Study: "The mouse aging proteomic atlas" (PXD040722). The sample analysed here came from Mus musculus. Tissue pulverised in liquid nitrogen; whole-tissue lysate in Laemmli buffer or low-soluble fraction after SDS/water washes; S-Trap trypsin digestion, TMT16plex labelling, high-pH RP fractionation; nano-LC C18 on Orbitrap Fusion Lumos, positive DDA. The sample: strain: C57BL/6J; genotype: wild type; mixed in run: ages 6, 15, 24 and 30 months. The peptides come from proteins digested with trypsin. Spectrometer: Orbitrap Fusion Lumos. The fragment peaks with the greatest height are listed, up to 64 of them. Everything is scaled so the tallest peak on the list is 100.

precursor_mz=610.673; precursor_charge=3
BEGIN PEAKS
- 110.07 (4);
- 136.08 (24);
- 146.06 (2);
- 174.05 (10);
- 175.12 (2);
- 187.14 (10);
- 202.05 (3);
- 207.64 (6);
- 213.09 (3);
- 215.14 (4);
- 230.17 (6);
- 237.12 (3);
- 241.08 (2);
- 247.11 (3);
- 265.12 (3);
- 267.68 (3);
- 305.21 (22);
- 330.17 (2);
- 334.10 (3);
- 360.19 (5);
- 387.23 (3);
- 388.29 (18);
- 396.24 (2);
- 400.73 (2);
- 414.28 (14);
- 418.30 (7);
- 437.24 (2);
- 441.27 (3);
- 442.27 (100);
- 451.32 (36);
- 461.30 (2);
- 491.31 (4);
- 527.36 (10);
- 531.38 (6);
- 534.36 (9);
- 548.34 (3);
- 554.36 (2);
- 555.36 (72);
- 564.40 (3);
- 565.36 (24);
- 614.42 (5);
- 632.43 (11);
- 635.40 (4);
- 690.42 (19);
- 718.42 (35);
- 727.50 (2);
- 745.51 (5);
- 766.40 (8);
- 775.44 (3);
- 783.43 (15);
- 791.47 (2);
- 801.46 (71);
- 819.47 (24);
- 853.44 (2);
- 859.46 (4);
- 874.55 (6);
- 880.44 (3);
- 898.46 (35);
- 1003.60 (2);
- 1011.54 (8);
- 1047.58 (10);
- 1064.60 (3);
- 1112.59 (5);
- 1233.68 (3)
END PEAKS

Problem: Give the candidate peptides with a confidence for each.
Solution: [+304.2071]-HLYTIDW[+31.9898]NK[+304.2071]
Conf.: 90%
Other contenders: none

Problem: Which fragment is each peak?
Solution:
110.07  immonium H
136.08  immonium Y
187.14  int. TI-CO
215.14  int. TI
237.12  int. YT-CO
247.11  int. YT-H2O
265.12  int. YT
305.21  tag ion
330.17  int. TID
334.10  int. DW[+31.9898]
414.28  a1
442.27  b1
451.32  y1
527.36  a2
548.34  y2-NH3
555.36  b2
565.36  y2
690.42  a3
718.42  b3
766.40  y3-NH3
783.43  y3
791.47  a4
801.46  b4-H2O
819.47  b4
880.44  y4-H2O
898.46  y4
1011.54  y5
1047.58  b6
1112.59  y6

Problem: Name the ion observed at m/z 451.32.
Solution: What appears at m/z 451.32 is y1, namely the last residue (K), charge 1+.

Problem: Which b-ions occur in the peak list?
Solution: b1, b2, b3, b4 and b6.

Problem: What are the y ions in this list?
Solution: y1, y2, y3, y4, y5 and y6.

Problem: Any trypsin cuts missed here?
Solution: It has none.